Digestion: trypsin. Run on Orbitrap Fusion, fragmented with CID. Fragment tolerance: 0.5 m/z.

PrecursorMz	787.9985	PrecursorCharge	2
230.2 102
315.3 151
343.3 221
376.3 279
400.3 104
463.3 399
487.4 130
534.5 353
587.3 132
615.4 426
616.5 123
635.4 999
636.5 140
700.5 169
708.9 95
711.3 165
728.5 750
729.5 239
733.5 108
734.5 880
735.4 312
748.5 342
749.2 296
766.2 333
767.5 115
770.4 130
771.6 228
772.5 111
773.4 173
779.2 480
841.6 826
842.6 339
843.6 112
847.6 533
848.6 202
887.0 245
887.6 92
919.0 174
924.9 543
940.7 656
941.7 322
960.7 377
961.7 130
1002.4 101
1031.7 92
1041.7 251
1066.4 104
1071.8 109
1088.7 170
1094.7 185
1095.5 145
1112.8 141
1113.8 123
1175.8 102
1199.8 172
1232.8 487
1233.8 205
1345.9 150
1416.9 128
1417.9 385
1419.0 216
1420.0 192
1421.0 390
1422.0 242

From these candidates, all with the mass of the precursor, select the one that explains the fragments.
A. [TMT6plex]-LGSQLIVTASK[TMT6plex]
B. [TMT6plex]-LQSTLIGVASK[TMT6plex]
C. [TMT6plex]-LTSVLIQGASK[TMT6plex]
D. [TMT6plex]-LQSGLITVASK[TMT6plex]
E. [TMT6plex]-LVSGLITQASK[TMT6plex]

The answer is A, [TMT6plex]-LGSQLIVTASK[TMT6plex].

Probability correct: 99%
Marked peaks: {"376.3": "y1", "463.3": "y2", "534.5": "y3", "635.4": "y4", "734.5": "y5", "847.6": "y6", "960.7": "y7", "1088.7": "y8", "1175.8": "y9", "1232.8": "y10", "343.3": "b1", "400.3": "b2", "487.4": "b3", "615.4": "b4", "728.5": "b5", "841.6": "b6", "940.7": "b7", "1041.7": "b8", "1112.8": "b9", "1199.8": "b10", "1094.7": "b9-H2O", "315.3": "a1", "587.3": "a4", "700.5": "a5", "779.2": "precursor-H2O++", "616.5": "b4 isotope", "636.5": "y4 isotope", "729.5": "b5 isotope", "735.4": "y5 isotope", "842.6": "b6 isotope", "848.6": "y6 isotope", "941.7": "b7 isotope", "961.7": "y7 isotope", "1095.5": "b9-H2O isotope", "1113.8": "b9 isotope", "1233.8": "y10 isotope"}